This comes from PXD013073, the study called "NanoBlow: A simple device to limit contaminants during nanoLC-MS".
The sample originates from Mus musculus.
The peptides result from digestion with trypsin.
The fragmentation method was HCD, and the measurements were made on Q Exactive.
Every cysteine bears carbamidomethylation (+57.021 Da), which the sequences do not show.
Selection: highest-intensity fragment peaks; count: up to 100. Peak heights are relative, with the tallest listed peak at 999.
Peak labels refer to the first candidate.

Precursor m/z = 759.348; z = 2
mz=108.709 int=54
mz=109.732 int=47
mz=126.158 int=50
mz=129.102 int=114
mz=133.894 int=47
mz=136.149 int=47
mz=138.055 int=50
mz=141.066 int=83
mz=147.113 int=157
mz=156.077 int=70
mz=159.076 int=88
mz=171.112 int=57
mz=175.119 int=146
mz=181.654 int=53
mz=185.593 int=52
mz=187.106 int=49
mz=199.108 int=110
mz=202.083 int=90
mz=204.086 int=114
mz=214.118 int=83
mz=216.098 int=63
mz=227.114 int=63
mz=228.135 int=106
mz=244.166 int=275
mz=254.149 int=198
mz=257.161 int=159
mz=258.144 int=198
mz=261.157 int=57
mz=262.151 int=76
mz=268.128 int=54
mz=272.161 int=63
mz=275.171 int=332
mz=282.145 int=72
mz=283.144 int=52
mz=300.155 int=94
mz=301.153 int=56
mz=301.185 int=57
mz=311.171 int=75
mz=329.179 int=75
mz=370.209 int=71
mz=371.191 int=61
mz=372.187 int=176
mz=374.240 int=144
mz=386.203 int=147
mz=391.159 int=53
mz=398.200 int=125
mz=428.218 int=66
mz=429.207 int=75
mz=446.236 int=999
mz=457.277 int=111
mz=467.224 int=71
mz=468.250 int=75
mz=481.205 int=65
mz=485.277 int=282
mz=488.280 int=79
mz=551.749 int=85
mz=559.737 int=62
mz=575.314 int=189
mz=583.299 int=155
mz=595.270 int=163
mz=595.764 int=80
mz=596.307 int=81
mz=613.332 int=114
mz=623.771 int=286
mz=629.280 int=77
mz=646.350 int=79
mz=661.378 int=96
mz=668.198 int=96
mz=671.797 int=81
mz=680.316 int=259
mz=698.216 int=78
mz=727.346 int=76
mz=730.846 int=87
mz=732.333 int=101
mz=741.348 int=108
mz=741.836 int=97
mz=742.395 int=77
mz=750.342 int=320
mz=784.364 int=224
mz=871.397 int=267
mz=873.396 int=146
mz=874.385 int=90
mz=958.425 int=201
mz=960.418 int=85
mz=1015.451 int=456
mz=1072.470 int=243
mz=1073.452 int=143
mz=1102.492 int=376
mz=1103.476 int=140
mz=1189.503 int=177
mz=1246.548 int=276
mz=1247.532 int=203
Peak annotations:
175.119 → y1
262.151 → y2
446.236 → y4
583.299 → y5
727.346 → y7
784.364 → y8
871.397 → y9
958.425 → y10
1015.451 → y11
1102.492 → y12
551.749 → y12++
1189.503 → y13
595.270 → y13++
1246.548 → y14
623.771 → y14++
680.316 → y15++
730.846 → y16++
159.076 → b2
272.161 → b3
329.179 → b4
1072.470 → b13
428.218 → y4-H2O
429.207 → y4-NH3
671.797 → y15-NH3++
141.066 → b2-H2O
254.149 → b3-H2O
311.171 → b4-H2O
398.200 → b5-H2O
629.280 → b8-H2O
244.166 → a3
301.185 → a4
750.342 → p-H2O++
171.112 → int. LG
202.083 → int. SGG
258.144 → int. LGS
Likeliest peptide: GTLGSSGSSGGSHPSSR
Probability correct: 0.99
Molecular formula: C58H96N22O26; Matched intensity: 54%; Bond coverage: 14 of 16; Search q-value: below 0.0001; From protein: Abl interactor 2 (Abi2, A0A087WRS3); Neutral mass: 1516.681 Da; Stretches of unproven order: G11-S12, P14-S15